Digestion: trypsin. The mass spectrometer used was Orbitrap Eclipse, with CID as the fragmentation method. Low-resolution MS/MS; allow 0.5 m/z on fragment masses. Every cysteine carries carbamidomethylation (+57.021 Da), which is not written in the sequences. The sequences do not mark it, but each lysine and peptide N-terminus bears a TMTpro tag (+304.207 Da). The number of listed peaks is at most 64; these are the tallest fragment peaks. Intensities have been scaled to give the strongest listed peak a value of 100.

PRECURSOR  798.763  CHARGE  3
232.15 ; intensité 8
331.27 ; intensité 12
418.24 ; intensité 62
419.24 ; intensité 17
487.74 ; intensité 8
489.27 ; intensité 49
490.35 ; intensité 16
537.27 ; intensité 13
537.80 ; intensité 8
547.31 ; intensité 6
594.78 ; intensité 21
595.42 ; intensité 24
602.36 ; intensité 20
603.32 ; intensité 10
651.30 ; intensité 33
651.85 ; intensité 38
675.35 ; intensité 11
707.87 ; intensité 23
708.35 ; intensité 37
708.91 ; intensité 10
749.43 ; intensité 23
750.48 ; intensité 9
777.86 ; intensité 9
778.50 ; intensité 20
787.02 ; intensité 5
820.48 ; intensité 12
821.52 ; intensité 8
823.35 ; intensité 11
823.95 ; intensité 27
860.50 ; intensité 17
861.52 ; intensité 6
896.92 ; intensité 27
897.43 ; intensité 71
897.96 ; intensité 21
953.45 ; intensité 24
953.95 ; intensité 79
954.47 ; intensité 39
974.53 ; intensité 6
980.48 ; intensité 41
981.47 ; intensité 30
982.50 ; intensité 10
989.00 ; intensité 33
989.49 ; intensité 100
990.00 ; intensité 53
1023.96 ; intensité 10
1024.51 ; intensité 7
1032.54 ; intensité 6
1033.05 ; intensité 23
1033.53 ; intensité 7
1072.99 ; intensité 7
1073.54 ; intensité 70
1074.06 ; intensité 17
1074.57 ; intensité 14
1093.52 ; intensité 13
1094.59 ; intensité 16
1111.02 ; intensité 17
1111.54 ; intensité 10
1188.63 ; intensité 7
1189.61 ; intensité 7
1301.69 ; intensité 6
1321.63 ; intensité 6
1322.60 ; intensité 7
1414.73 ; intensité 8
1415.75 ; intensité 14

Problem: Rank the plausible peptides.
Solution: ELQGQGGVDLLCAFLASVGR [confident]

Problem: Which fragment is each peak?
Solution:
232.15 → y2
331.27 → y3
418.24 → y4
419.24 → y4 isotope
487.74 → b7++
489.27 → y5
490.35 → y5 isotope
537.27 → b8++
594.78 → y11-H2O++ or b9++
602.36 → y6
603.32 → y6 isotope
651.85 → b10++
675.35 → b3
708.35 → b11++
749.43 → y7
750.48 → y7 isotope
820.48 → y8
821.52 → y8 isotope
860.50 → b5
861.52 → b5 isotope
897.43 → b14++
953.95 → b15++
974.53 → b7
980.48 → y9
981.47 → y9 isotope
989.49 → b16++
1032.54 → b17++
1072.99 → b18-H2O++
1073.54 → b8
1093.52 → y10
1111.02 → b19++
1188.63 → b9
1189.61 → y11-NH3
1301.69 → b10
1321.63 → y12
1414.73 → b11